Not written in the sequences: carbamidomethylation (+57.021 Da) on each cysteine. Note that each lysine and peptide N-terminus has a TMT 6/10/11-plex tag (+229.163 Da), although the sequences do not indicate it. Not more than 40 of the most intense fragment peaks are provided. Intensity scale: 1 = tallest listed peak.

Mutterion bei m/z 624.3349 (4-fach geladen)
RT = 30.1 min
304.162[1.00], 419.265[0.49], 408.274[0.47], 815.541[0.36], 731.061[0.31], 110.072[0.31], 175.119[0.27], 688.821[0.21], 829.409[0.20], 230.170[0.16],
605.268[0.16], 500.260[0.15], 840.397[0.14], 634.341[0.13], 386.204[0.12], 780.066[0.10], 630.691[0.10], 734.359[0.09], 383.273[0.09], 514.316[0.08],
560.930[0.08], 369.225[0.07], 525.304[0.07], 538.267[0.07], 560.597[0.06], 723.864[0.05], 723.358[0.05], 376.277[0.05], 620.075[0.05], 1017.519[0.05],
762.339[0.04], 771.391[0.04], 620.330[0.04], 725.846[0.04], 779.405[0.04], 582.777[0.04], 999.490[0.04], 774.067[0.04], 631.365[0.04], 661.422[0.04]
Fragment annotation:
mz,ion
175.12,y1
304.16,y2
605.27,y4
840.40,y12 2+
560.60,y12 3+
815.54,b3
408.27,b3 2+
525.30,b5 2+
630.69,b11 3+
731.06,b13 3+
774.07,b14 3+
620.08,parent-NH3 4+
230.17,whole tag
560.93,y12 3+ M+1
620.33,parent-NH3 4+ M+1
Best match: IKDPDAAKPEDWDER plus a sodium ion in place of a proton (+21.982 Da), site not determined, probability 0.40
Precursor neutral mass: 2493.310 Da

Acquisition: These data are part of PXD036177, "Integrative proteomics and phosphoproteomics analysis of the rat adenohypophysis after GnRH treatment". The sample is from Rattus norvegicus. Sample conditions: material: adenohypophysis; multiplexed conditions: negative control and GnRH (gonadorelin) treated. Cleavage enzyme: trypsin. Instrument and fragmentation method: Q Exactive HF, HCD.